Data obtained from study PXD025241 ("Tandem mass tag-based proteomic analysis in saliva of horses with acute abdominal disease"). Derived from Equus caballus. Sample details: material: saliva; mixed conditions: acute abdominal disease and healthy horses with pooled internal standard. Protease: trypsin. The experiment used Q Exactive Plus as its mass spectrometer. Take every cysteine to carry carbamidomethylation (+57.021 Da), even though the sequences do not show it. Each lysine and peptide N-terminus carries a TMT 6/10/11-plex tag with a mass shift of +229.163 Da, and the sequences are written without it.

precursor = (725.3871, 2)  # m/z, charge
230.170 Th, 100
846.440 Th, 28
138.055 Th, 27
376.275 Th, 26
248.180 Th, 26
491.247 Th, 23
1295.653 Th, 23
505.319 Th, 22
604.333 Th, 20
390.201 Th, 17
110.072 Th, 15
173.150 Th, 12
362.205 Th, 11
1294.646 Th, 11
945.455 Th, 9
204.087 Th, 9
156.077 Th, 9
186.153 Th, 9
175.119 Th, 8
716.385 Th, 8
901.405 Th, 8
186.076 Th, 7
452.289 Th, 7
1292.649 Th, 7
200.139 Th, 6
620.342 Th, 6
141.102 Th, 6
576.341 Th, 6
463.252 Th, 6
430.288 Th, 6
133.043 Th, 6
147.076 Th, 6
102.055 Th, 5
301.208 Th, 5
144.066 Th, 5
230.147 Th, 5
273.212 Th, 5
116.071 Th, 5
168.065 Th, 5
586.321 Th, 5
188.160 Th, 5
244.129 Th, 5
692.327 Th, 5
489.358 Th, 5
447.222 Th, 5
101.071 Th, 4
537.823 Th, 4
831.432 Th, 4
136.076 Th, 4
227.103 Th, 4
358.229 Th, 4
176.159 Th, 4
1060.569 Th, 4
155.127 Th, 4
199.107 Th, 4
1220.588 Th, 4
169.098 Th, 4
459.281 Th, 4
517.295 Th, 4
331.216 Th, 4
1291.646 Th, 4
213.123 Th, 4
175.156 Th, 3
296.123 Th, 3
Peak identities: 376.275: y1+ | 505.319: y2+ | 620.342: y3+ | 846.440: y5+ | 1060.569: y7+ | 390.201: b1+ | 491.247: b2+ | 604.333: b3+ | 945.455: b6+ | 586.321: b3-H2O+ | 362.205: a1+ | 463.252: a2+ | 576.341: a3+ | 716.385: prec-H2O++ | 102.055: imm E | 133.043: imm C(cam) | 230.170: intact tag
Possible identities:
#1 CTLPEDEK [0.99]
Molecular formula: C56[13C]8H106N12[15N]2O21S; Monoisotopic mass: 1448.7587 Da; Mass error: +0.7 ppm; Bonds covered: 6 of 7; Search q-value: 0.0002; Source protein: Albumin (ALB, P35747); Position in protein: 537-544; Organism: Equus caballus; Neutral mass: 1448.760 Da; Specificity: one end was not made by the enzyme